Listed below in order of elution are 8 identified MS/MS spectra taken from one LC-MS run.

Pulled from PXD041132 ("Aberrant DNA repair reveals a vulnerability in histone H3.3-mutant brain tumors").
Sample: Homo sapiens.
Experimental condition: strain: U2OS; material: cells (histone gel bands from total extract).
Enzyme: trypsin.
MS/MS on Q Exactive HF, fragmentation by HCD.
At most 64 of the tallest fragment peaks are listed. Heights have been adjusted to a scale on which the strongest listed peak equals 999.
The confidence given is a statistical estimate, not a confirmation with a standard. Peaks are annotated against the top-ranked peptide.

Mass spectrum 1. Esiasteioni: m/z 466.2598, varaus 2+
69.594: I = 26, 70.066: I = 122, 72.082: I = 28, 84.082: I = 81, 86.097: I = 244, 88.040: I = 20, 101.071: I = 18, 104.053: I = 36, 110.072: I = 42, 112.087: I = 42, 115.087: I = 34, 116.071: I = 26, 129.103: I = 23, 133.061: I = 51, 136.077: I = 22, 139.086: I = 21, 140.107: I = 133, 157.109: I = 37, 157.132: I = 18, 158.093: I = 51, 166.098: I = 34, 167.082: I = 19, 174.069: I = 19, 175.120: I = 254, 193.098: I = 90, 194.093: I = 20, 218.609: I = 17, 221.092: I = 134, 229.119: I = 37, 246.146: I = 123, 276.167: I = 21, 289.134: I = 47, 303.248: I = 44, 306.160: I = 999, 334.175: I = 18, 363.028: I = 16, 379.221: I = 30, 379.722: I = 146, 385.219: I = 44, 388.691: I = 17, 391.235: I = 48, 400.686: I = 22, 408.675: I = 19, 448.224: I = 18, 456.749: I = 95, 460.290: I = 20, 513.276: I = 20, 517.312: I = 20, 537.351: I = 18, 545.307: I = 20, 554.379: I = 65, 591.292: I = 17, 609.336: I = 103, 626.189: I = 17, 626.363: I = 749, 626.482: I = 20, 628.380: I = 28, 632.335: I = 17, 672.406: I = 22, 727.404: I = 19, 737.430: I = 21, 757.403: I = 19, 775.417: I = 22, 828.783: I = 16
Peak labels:
m/z 175.120: y1
m/z 306.160: y2
m/z 591.292: y5
m/z 775.417: y6
m/z 626.363: b5
m/z 757.403: b6
m/z 157.109: y1-H2O
m/z 158.093: y1-NH3
m/z 289.134: y2-NH3
m/z 609.336: b5-NH3
m/z 72.082: imm(V)
m/z 88.040: imm(D)
m/z 104.053: imm(M)
m/z 112.087: imm(R-NH3)
Leading candidate: RK(prop)AVDMR (very likely)

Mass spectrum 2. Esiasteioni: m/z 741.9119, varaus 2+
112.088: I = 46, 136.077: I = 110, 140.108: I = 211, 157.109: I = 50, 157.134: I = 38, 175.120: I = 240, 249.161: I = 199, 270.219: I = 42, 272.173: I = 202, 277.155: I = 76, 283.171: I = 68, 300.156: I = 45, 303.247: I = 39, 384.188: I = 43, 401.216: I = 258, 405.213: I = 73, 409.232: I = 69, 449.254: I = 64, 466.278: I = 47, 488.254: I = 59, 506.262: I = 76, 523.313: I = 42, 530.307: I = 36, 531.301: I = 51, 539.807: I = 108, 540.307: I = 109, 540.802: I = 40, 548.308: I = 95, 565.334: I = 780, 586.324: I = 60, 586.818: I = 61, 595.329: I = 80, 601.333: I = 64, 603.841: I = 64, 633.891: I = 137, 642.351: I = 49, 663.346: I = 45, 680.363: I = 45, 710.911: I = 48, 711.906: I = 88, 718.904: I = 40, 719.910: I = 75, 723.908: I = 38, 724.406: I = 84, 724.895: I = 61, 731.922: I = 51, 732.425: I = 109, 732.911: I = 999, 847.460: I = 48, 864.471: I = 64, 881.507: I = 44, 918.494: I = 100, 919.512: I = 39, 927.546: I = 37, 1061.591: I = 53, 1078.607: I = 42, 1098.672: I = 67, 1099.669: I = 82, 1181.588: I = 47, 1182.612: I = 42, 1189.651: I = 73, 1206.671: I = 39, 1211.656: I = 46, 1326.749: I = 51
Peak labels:
m/z 175.120: y1
m/z 272.173: y2
m/z 565.334: y4
m/z 680.363: y5
m/z 1078.607: y8
m/z 539.807: y8 2+
m/z 1206.671: y9
m/z 603.841: y9 2+
m/z 277.155: b2
m/z 405.213: b3
m/z 506.262: b4
m/z 918.494: b7
m/z 1211.656: b9
m/z 157.109: y1-H2O
m/z 548.308: y4-NH3
m/z 847.460: y6-NH3
m/z 1061.591: y8-NH3
m/z 531.301: y8-NH3 2+
m/z 1189.651: y9-NH3
m/z 595.329: y9-NH3 2+
m/z 488.254: b4-H2O
m/z 601.333: b5-H2O
m/z 249.161: a2
m/z 732.911: precursor-H2O 2+
m/z 300.156: K(prop)D internal
m/z 112.088: imm(R-NH3)
m/z 136.077: imm(Y)
m/z 540.307: y8 2+ M+1
Leading candidate: YIQTLK(prop)DHRPR (very likely)

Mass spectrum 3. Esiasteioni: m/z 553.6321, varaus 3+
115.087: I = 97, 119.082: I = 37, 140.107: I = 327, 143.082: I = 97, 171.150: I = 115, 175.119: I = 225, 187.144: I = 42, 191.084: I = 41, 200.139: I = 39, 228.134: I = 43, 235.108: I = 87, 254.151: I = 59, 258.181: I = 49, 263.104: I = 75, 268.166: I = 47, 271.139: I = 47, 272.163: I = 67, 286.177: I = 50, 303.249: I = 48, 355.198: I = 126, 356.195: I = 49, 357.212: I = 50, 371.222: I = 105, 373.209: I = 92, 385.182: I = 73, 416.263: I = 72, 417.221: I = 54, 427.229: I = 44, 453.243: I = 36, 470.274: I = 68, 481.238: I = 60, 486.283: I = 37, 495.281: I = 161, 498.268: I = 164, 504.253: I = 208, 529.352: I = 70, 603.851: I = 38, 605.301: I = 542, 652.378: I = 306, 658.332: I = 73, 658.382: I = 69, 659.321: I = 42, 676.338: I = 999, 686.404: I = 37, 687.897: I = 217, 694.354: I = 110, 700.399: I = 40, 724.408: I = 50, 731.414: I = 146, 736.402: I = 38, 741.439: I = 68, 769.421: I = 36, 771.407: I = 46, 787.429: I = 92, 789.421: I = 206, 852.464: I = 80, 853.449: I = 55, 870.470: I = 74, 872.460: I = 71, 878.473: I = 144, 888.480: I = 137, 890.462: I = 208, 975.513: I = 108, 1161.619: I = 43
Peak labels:
m/z 175.119: y1
m/z 417.221: y3
m/z 504.253: y4
m/z 605.301: y5
m/z 676.338: y6
m/z 789.421: y7
m/z 890.462: y8
m/z 1161.619: y10
m/z 143.082: b2
m/z 271.139: b3
m/z 385.182: b4
m/z 498.268: b5
m/z 769.421: b7
m/z 870.470: b8
m/z 658.332: y6-H2O
m/z 771.407: y7-H2O
m/z 872.460: y8-H2O
m/z 481.238: b5-NH3
m/z 852.464: b8-H2O
m/z 853.449: b8-NH3
m/z 427.229: b8-NH3 2+
m/z 115.087: a2
m/z 470.274: a5
m/z 200.139: NI-CO internal
m/z 228.134: NI internal
m/z 254.151: SK(prop)-H2O internal
m/z 258.181: K(prop)T-CO internal
m/z 268.166: K(prop)T-H2O internal
m/z 272.163: SK(prop) internal
m/z 286.177: K(prop)T internal
m/z 355.198: SK(prop)T-H2O internal
m/z 356.195: QNI internal
m/z 373.209: SK(prop)T internal
Leading candidate: AAQNISK(prop)TIATSQNR (very likely)

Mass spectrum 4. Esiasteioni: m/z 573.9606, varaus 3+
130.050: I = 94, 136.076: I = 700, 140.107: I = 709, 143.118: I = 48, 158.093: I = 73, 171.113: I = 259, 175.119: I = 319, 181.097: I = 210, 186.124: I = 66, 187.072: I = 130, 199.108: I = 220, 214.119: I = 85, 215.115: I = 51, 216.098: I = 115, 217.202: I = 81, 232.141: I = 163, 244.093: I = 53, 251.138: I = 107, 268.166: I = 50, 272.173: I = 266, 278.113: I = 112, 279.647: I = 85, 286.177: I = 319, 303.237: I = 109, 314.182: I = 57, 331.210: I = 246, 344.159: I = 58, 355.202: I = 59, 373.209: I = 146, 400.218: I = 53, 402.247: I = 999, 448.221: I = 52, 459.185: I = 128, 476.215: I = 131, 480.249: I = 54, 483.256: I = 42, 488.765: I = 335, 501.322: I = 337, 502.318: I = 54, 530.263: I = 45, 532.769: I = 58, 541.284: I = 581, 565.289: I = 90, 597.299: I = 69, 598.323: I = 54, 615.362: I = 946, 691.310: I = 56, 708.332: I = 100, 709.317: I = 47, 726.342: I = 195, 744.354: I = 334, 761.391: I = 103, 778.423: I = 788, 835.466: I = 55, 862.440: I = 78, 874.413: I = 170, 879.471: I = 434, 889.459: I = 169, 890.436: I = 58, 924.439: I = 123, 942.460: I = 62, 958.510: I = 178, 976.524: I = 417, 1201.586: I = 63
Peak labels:
m/z 175.119: y1
m/z 232.141: y2
m/z 331.210: y3
m/z 402.247: y4
m/z 615.362: y6
m/z 778.423: y7
m/z 879.471: y8
m/z 976.524: y9
m/z 488.765: y9 2+
m/z 286.177: b2
m/z 373.209: b3
m/z 251.138: b4 2+
m/z 279.647: b5 2+
m/z 744.354: b7
m/z 942.460: b9
m/z 158.093: y1-NH3
m/z 215.115: y2-NH3
m/z 314.182: y3-NH3
m/z 761.391: y7-NH3
m/z 862.440: y8-NH3
m/z 958.510: y9-H2O
m/z 480.249: y9-NH3 2+
m/z 268.166: b2-H2O
m/z 355.202: b3-H2O
m/z 483.256: b4-H2O
m/z 597.299: b6-H2O
m/z 726.342: b7-H2O
m/z 924.439: b9-H2O
m/z 143.118: VA-CO internal
m/z 171.113: VA internal
m/z 181.097: PT-H2O internal
m/z 186.124: NV-CO internal
m/z 187.072: GE internal
m/z 199.108: PT internal
m/z 214.119: NV internal
m/z 216.098: SQ internal
m/z 244.093: GGE internal
m/z 278.113: YN internal
m/z 400.218: K(prop)SQ internal
m/z 448.221: YNVA internal
m/z 476.215: PTYN internal
m/z 136.076: imm(Y)
Leading candidate: TK(prop)SQGGEPTYNVAVGR (very likely)

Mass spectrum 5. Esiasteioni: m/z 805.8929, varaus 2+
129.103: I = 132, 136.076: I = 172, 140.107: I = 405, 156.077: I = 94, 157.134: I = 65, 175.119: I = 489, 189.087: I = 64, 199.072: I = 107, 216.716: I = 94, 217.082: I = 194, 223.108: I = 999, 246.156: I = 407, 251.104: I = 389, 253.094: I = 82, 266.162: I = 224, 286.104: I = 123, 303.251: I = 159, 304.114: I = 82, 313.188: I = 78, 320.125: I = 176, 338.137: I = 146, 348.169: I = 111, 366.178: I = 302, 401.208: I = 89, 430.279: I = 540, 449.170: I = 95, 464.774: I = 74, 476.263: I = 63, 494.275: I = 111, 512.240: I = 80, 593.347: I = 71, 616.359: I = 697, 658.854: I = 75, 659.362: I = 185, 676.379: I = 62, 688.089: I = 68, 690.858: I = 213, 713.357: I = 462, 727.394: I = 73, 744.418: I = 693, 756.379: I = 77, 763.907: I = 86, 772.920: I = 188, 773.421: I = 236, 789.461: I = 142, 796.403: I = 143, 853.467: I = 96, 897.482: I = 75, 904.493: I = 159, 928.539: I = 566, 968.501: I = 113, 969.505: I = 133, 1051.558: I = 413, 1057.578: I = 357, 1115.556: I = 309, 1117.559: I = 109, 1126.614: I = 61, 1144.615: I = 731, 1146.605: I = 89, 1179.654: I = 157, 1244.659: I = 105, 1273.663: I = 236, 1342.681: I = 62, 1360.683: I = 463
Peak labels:
m/z 175.119: y1
m/z 246.156: y2
m/z 430.279: y3
m/z 616.359: y4
m/z 744.418: y5
m/z 928.539: y6
m/z 464.774: y6 2+
m/z 1057.578: y7
m/z 1144.615: y8
m/z 1273.663: y9
m/z 1360.683: y10
m/z 251.104: b2
m/z 338.137: b3
m/z 727.394: y5-NH3
m/z 1126.614: y8-H2O
m/z 1342.681: y10-H2O
m/z 320.125: b3-H2O
m/z 449.170: b4-H2O
m/z 223.108: a2
m/z 189.087: SE-CO internal
m/z 199.072: SE-H2O internal
m/z 217.082: SE internal
m/z 286.104: SES-H2O internal
m/z 304.114: SES internal
m/z 313.188: K(prop)Q internal
m/z 136.076: imm(Y)
Leading candidate: SYSESEK(prop)QWK(prop)AR (very likely)

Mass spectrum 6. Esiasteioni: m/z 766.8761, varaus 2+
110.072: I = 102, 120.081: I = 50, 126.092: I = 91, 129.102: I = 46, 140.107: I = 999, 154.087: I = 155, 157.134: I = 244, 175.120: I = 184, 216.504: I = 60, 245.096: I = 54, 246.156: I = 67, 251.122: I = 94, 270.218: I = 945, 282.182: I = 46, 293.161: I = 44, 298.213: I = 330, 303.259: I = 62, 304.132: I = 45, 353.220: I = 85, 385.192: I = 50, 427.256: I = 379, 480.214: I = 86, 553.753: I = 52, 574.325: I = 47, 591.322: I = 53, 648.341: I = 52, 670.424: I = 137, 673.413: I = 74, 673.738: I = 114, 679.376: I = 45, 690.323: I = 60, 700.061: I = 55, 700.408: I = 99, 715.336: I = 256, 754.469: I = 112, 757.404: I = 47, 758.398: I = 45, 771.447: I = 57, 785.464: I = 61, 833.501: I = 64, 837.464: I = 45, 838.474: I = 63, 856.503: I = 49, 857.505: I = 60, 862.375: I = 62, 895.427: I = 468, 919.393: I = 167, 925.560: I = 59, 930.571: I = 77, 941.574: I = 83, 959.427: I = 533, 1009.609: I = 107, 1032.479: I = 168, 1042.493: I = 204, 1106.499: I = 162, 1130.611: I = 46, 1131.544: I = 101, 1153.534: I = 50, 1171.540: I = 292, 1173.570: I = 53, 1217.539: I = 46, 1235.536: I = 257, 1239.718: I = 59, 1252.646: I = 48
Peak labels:
m/z 175.120: y1
m/z 246.156: y2
m/z 715.336: y6
m/z 862.375: y7
m/z 959.427: y8
m/z 480.214: y8 2+
m/z 1106.499: y9
m/z 553.753: y9 2+
m/z 1235.536: y10
m/z 298.213: b2
m/z 427.256: b3
m/z 574.325: b4
m/z 895.427: y8-CH4SO
m/z 1042.493: y9-CH4SO
m/z 1171.540: y10-CH4SO
m/z 1217.539: y10-H2O
m/z 157.134: a1
m/z 270.218: a2
m/z 245.096: PM(ox) internal
m/z 120.081: imm(F)
Leading candidate: K(prop)IEFPM(ox)PNEEAR (very likely)

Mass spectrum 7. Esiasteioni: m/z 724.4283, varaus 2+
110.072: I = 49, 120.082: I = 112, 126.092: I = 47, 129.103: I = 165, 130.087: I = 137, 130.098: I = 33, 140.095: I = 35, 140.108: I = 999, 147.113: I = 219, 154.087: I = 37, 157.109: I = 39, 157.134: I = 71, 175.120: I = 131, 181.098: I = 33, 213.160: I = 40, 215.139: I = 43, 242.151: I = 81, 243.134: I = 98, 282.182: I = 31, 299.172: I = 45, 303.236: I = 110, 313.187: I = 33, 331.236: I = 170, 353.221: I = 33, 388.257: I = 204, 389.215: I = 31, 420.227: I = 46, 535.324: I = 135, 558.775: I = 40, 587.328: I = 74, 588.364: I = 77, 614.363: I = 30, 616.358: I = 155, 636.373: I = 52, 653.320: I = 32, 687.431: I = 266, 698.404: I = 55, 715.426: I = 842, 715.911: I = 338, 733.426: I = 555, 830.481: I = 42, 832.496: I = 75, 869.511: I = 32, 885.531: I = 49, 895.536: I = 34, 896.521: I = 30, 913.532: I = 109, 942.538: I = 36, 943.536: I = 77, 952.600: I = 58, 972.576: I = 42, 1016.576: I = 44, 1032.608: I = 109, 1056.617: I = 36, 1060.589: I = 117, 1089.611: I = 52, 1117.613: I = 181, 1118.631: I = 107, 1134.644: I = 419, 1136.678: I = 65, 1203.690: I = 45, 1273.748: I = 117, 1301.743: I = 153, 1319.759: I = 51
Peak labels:
m/z 147.113: y1
m/z 331.236: y2
m/z 388.257: y3
m/z 535.324: y4
m/z 636.373: y5
m/z 733.426: y6
m/z 832.496: y7
m/z 616.358: b5
m/z 715.426: b6
m/z 913.532: b8
m/z 1060.589: b9
m/z 1117.613: b10
m/z 1301.743: b11
m/z 129.103: y1-H2O
m/z 130.087: y1-NH3
m/z 698.404: b6-NH3
m/z 588.364: a5
m/z 687.431: a6
m/z 885.531: a8
m/z 1032.608: a9
m/z 1273.748: a11
m/z 715.911: precursor-NH3 2+
m/z 242.151: GK(prop) internal
m/z 313.187: VNV internal
m/z 120.082: imm(F)
Leading candidate: RFVNVVPTFGK(prop)K (very likely)

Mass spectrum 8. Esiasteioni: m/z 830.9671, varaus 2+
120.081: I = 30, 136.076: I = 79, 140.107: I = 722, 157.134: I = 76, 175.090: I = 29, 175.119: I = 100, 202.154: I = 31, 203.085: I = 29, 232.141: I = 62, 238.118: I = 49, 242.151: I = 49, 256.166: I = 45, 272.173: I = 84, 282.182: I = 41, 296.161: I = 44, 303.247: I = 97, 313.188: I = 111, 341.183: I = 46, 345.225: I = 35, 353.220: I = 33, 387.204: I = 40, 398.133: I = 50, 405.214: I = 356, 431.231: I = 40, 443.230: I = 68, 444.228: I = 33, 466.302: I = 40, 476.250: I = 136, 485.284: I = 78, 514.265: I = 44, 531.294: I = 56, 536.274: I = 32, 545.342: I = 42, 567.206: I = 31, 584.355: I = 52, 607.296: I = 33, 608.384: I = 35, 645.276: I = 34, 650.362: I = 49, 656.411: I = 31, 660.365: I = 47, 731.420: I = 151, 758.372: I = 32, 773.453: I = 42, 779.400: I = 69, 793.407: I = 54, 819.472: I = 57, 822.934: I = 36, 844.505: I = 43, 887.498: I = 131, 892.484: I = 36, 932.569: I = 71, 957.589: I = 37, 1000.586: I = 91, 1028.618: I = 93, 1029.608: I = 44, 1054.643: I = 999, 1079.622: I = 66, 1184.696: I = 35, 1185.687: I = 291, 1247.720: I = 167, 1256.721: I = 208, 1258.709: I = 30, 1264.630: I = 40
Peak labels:
m/z 175.119: y1
m/z 272.173: y2
m/z 485.284: y5
m/z 584.355: y6
m/z 731.420: y7
m/z 844.505: y8
m/z 957.589: y9
m/z 1054.643: y10
m/z 1185.687: y11
m/z 1256.721: y12
m/z 405.214: b3
m/z 476.250: b4
m/z 607.296: b5
m/z 387.204: b3-H2O
m/z 175.090: AM-CO internal
m/z 203.085: AM internal
m/z 242.151: GK(prop) internal
m/z 256.166: K(prop)A internal
m/z 313.188: GK(prop)A internal
m/z 444.228: GK(prop)AM internal
m/z 120.081: imm(F)
m/z 136.076: imm(Y)
Leading candidate: YGK(prop)AMPLIFVGGVPR (very likely)